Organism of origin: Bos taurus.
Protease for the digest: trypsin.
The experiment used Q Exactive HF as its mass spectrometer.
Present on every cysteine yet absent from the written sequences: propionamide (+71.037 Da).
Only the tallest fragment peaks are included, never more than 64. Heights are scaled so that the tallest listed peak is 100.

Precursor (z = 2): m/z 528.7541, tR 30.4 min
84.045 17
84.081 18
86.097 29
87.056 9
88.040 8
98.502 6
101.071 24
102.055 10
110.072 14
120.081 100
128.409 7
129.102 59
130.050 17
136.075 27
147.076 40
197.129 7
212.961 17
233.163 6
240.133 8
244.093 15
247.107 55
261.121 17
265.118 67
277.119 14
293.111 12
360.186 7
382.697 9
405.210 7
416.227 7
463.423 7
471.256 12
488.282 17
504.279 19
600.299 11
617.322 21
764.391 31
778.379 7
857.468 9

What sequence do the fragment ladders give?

The precursor has m/z 528.7541 and charge 2+, which gives a neutral mass of 1055.494 Da.

For the y series, read from the C-terminus and start from water plus a proton (19.018):
y1 147.076: +128.058 = Q
y2 261.121: +114.045 = N
y3 360.186: +99.065 = V
y4 488.282: +128.096 = K
y5 617.322: +129.040 = E
y6 764.391: +147.069 = F
Last y -> MH+ (whole peptide): 292.11 = a gap (could be E + Y, in either order)

Result: [292.11]FEKVNQ, incomplete where a mass is shown.

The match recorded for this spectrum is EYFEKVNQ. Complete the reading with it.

- EY: calculated 292.106, observed 292.11
Whole peptide: calculated 1055.492 Da, measured 1055.494.

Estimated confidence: confident, 99%
Interpreted peaks: 84.045 (Imm-E-H2O), 84.081 (Imm-K-NH3), 87.056 (Imm-N), 101.071 (Imm-Q), 102.055 (a1), 120.081 (Imm-F), 130.050 (y1-NH3), 136.075 (Imm-Y), 147.076 (y1), 244.093 (y2-NH3), 261.121 (y2), 265.118 (a2), 277.119 (FE internal), 293.111 (b2), 360.186 (y3), 382.697 (y6++), 405.210 (FEK internal), 471.256 (y4-NH3), 488.282 (y4), 504.279 (FEKV internal), 600.299 (y5-NH3), 617.322 (y5), 764.391 (y6), 778.379 (b6-H2O)